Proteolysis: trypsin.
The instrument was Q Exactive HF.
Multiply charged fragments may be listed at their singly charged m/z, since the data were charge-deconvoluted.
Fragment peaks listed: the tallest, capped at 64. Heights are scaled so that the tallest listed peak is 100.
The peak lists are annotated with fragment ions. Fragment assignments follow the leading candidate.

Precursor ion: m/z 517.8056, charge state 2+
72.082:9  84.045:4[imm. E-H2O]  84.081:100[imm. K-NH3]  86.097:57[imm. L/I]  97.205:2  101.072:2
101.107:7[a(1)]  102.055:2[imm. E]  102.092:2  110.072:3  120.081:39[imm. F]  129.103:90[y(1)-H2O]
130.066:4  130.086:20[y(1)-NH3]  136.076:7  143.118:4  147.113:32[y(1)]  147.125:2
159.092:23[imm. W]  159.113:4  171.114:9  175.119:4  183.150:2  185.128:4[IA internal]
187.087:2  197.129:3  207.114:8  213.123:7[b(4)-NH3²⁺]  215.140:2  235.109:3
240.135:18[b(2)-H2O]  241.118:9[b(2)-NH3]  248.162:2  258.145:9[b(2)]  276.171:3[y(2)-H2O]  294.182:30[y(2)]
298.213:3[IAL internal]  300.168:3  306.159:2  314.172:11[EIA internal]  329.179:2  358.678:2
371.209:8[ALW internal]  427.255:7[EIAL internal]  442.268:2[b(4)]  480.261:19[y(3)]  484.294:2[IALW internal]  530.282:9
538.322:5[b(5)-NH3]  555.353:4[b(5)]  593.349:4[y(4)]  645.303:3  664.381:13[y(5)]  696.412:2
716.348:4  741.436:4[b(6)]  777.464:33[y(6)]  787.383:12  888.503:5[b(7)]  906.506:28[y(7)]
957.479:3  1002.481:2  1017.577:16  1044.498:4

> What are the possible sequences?
KEIALWFK, secure

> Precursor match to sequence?
With a calculated m/z of 517.8053, the error comes to +0.6 ppm.

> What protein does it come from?
Nucleoside diphosphate kinase (BJF96_g9368, A0AA44WAW7), residues 206 to 213 (not unique: other genes encoding it, 1).

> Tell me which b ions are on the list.
b2, b4, b5, b6 and b7.

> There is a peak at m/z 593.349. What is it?
That peak, m/z 593.349, is y(4): the last 4 residues (LWFK), charge 1+.